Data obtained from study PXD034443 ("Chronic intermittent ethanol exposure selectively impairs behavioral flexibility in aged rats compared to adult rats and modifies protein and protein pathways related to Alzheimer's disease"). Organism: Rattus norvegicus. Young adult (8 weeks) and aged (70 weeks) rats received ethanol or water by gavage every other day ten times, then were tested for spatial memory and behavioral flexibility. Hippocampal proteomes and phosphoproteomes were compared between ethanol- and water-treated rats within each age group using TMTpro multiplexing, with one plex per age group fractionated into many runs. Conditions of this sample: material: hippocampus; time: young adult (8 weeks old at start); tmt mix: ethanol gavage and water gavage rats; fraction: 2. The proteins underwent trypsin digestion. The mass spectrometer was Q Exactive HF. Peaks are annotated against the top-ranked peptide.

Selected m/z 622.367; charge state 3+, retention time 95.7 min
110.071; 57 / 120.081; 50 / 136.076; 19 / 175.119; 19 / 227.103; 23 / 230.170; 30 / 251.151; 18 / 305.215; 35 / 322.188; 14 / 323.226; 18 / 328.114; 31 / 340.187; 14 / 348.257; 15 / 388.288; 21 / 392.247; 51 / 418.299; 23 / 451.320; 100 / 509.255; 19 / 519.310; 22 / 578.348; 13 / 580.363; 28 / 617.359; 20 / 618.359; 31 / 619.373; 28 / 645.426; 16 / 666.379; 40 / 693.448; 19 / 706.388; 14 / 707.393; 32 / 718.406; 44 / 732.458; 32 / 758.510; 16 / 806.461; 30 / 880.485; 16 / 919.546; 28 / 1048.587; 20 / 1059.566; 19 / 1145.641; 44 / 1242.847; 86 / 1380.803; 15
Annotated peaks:
y1 +K(+304.21): 451.32
y2 +E: 580.36
y3 +L: 693.45
b4: 619.37
b5 +L: 732.46
b8 +PDD: 1059.57
cleaved tag: 305.22
Matches: {"(+304.21)-GGLSLPDDILEK(+304.21)": "near certain"}
Modified residues: a TMTpro tag on the N-terminus and a TMTpro tag on K12; Explained intensity: 22%; Bonds covered: 6 of 11; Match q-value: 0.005; Protein match: A-kinase anchor protein 6 (Akap6, Q9WVC7); Neutral mass: 1864.079 Da; Order not shown by the fragments: G1-S4, P6-D8